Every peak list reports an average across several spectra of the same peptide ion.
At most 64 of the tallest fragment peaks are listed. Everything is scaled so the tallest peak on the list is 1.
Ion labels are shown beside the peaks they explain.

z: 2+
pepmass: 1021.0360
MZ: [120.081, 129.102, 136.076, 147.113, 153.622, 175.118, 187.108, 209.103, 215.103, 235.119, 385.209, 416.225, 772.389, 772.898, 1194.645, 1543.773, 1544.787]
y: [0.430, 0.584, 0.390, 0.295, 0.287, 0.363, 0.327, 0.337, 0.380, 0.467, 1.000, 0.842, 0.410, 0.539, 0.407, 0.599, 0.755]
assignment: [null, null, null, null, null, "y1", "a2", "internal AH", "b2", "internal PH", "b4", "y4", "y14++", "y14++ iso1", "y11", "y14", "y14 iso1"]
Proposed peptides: {"DVLGIPHDAHC[Carbamidomethyl]LALLPGSR": "probable, 90%"}
Explained intensity: 76%
Organism: Escherichia coli
Order not fixed by the main ion series: D1-V2, L3-G4, P6-D8, A9-L15, P16-S18

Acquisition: The biological material was derived from Escherichia coli. Fragmented by HCD.